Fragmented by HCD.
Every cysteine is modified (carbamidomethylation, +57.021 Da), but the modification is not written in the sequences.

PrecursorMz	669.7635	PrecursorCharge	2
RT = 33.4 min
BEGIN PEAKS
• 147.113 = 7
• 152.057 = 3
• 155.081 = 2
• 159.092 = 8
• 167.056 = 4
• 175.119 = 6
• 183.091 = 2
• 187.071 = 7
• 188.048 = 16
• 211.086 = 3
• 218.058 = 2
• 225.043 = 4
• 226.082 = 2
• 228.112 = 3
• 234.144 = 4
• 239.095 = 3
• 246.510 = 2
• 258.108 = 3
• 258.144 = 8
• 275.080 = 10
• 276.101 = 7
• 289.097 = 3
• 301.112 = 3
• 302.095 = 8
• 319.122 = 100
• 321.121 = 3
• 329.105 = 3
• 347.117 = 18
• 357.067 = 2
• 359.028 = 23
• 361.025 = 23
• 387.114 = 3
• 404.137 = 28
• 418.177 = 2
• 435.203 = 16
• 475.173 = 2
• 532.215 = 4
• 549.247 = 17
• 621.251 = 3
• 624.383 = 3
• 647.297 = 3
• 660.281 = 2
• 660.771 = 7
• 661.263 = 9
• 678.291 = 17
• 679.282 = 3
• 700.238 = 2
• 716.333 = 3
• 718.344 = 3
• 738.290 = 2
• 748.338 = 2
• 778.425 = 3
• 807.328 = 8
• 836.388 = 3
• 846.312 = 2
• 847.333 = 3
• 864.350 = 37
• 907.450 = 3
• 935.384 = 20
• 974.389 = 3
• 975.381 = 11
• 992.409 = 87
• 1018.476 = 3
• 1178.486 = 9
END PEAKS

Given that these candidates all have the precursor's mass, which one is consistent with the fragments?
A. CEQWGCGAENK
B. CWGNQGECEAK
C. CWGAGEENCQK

CWGAGEENCQK, candidate C. Ion matches (b and y): 3 for A, 6 for B and 12 for C.

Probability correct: 99%
Annotated peaks: 319.122 (a2); 992.409 (y9); 864.350 (y7); 404.137 (b3); 935.384 (y8); 347.117 (b2); 549.247 (y4); 678.291 (y5); 435.203 (y3); 975.381 (y9-NH3); 275.080 (internal-NC); 1178.486 (y10); 258.144 (y2-NH3); 807.328 (y6); 159.092 (immonium W); 187.071 (internal-GE); 147.113 (y1); 532.215 (y4-NH3); 289.097 (internal-CQ); 847.333 (y7-NH3); 258.108 (internal-AGE); 329.105 (b2-H2O); 974.389 (y9-H2O); 475.173 (b4); 418.177 (y3-NH3); 660.281 (y5-H2O)